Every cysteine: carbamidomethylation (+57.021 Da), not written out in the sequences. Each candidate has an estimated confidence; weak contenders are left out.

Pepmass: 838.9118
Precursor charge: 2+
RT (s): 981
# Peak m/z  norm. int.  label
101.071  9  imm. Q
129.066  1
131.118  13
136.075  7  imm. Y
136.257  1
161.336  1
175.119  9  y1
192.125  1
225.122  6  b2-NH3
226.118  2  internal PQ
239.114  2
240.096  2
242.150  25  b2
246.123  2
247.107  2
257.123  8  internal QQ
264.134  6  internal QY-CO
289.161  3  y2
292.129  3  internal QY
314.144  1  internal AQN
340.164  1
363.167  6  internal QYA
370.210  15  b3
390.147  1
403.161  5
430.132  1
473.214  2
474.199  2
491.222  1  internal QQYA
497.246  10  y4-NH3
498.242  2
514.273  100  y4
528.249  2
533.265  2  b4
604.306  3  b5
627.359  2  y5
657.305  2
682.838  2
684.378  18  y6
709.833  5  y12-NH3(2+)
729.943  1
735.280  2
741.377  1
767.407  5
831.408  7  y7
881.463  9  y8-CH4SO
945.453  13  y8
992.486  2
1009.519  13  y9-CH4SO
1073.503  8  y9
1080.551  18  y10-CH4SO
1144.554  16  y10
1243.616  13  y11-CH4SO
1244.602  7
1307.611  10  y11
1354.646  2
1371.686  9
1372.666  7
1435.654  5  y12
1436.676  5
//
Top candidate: IQQYAQNM[Oxidation]GLPQNR
Posterior probability: 0.99
Monoisotopic mass: 1675.8100 Da; Precursor mass error: -0.6 ppm; Precursor neutral mass: 1675.809 Da; Specificity: one end was not made by the enzyme; Order not shown by the fragments: I1-Q2, P11-Q12

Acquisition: Proteolysis was carried out with trypsin. Source instrument: Q Exactive.